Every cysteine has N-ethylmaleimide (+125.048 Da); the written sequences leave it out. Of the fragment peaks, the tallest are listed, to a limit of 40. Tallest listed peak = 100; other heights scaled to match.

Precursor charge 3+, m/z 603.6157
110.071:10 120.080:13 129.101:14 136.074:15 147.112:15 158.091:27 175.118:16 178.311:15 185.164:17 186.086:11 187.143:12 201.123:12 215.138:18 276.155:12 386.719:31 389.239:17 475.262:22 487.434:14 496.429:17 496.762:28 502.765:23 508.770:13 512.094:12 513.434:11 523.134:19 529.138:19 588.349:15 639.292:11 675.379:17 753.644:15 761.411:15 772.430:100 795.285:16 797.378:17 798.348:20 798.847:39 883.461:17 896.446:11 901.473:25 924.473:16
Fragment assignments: 175.118 y1; 475.262 y4; 588.349 y5; 675.379 y6; 772.430 y7; 386.719 y7²⁺; 901.473 y8; 186.086 b2; 795.285 b7; 883.461 y8-H2O; 158.091 a2
Sequence: NASEQVLIEPSINSVR with an iron(III) ion in place of three protons (+52.911 Da) (unlocalised)
Match probability: 90%

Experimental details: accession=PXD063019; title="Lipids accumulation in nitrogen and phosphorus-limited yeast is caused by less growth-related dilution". Species in the dataset: Yarrowia lipolytica and Rhodotorula toruloides. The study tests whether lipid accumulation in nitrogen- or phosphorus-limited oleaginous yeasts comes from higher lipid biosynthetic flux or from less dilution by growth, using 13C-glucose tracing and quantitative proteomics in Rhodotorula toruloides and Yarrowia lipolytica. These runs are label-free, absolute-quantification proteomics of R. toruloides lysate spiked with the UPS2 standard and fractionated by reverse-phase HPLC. Digested with trypsin. Fragmentation method: HCD.